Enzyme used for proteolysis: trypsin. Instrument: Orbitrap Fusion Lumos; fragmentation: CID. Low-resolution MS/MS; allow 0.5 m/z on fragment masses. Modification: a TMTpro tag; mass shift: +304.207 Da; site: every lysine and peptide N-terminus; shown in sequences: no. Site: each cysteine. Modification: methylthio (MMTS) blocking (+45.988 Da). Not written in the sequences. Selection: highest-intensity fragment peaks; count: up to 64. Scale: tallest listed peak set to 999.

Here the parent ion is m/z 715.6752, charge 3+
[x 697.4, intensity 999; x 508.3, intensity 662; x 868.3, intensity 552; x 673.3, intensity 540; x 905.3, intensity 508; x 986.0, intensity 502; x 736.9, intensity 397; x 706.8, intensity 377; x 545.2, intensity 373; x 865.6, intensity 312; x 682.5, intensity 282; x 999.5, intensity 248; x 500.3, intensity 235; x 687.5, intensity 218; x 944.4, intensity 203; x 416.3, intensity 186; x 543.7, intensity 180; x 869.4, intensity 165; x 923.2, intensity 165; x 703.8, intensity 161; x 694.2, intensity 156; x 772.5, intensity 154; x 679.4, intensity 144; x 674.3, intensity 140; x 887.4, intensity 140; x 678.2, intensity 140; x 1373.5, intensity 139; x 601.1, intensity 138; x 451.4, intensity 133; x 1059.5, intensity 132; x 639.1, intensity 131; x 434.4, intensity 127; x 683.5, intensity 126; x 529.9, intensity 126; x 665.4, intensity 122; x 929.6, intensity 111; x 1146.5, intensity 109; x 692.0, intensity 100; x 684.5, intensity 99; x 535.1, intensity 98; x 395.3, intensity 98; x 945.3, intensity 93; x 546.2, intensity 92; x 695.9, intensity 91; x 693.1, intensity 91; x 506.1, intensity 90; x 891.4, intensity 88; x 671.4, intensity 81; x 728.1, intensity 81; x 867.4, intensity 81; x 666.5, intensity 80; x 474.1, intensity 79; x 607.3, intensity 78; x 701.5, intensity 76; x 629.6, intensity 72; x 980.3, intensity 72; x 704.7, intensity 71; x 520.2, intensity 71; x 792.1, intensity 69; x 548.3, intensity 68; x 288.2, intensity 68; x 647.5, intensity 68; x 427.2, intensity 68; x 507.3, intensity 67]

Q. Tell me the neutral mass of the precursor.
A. A neutral mass of 2144.004 Da follows from (m/z − 1.00728) × 3.

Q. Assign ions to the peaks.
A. 288.2 is y2, 416.3 is y3, 545.2 is y4, 673.3 is y5, 772.5 is y6, 887.4 is y7, 944.4 is y8, 1059.5 is y9, 1146.5 is y10, 703.8 is y12++, 682.5 is b3, 868.3 is b5, 999.5 is b6, 1373.5 is b10, 687.5 is b10++, 736.9 is b11++, 865.6 is b13++, 929.6 is b14++, 986.0 is b15++, 678.2 is b10-H2O++, 546.2 is y4 isotope, 674.3 is y5 isotope, 683.5 is b3 isotope, 945.3 is y8 isotope

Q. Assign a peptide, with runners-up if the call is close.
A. ETFGEMSDGDVQEQLR (confidence 0.99)

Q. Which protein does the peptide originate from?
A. Matrix-remodeling-associated protein 7 (MXRA7, P84157), residues 185 to 200.

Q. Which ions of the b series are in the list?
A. b3, b5, b6, b10, b11, b13, b14 and b15.

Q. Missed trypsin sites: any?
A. None were missed.

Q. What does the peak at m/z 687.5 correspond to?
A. m/z 687.5 represents b10++, namely the first 10 residues (ETFGEMSDGD), charge 2+.